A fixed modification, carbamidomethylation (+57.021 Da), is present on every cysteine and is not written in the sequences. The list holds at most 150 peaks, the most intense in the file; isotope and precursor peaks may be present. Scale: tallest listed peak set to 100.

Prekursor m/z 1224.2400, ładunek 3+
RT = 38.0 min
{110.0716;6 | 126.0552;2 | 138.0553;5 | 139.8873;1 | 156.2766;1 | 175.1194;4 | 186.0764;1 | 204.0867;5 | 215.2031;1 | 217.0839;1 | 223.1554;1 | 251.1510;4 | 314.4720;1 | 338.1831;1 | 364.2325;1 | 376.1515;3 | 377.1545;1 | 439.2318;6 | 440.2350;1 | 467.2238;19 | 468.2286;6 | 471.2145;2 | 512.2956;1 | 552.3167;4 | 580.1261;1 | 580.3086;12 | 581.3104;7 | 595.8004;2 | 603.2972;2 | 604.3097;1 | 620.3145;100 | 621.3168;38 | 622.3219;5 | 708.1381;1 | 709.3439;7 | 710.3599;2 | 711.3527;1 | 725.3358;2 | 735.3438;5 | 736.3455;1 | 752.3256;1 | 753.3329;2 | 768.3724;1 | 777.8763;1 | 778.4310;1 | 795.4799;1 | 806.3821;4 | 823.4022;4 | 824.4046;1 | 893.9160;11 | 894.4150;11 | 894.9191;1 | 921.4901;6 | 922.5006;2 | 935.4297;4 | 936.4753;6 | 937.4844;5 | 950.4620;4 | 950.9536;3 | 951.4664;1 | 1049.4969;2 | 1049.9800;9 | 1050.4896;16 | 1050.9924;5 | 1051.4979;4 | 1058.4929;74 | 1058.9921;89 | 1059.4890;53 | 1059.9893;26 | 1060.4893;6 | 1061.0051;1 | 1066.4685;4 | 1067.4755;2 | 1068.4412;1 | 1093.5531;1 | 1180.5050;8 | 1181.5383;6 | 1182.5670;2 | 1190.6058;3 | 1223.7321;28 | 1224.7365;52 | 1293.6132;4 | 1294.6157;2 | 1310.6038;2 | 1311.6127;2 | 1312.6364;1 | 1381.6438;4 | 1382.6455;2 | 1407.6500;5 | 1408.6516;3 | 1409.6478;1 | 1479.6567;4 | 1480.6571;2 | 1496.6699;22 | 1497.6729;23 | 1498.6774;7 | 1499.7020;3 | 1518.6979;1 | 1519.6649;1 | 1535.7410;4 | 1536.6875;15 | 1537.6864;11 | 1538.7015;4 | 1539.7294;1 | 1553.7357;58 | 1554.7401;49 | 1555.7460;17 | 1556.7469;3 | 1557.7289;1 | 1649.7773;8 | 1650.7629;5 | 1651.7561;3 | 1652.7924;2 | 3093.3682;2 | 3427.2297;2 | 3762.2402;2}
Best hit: (+43.01)-GSESRFFVSSSQGRSELHIENLNMEADPGQYR
Conf.: 0.90
Next best: none in contention
Modifications: carbamylation on the N-terminus
Bonds covered: 15 of 31
Protein's organism: Homo sapiens
Residues whose order the peaks leave open: G1-R14, S15-E16, P28-Q30
Annotation: 620.3145 is y5 | 1058.9921 is y18²⁺ isotope | 1058.4929 is y18²⁺ | 1059.4890 is y18²⁺ 2nd isotope | 621.3168 is y5 isotope | 1059.9893 is y18²⁺ 3rd isotope | 467.2238 is int(SELH) | 1050.4896 is y18-NH3²⁺ isotope | 1536.6875 is y13 | 1537.6864 is y13 isotope | 893.9160 is y15²⁺ | 894.4150 is y15²⁺ isotope | 1049.9800 is y18-NH3²⁺ | 1180.5050 is y10 | 1649.7773 is y14 | 110.0716 is imm. H | 468.2286 is int(SELH) isotope | 1050.9924 is y18-NH3²⁺ 2nd isotope | 1407.6500 is y12 | 622.3219 is y5 2nd isotope | 735.3438 is y6 | 1051.4979 is y18-NH3²⁺ 3rd isotope | 251.1510 is int(LH) | 1538.7015 is y13 2nd isotope | 1293.6132 is y11 | 950.4620 is y16²⁺ | 935.4297 is y8 | 175.1194 is y1 | 1066.4685 is y9 | 806.3821 is y7 | 1381.6438 is b13-H2O | 1408.6516 is y12 isotope | 1049.4969 is y18-H2O²⁺ | 603.2972 is y5-NH3 | 1294.6157 is y11 isotope | 1067.4755 is y9 isotope | 1382.6455 is b13-H2O isotope | 894.9191 is y15²⁺ 2nd isotope | 1519.6649 is y13-NH3 | 1409.6478 is y12 2nd isotope | 736.3455 is y6 isotope | 1518.6979 is y13-H2O | 338.1831 is y2 | 223.1554 is int(LH-CO) | 217.0839 is int(SE)

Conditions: Organism(s): Homo sapiens. Fragmentation = HCD.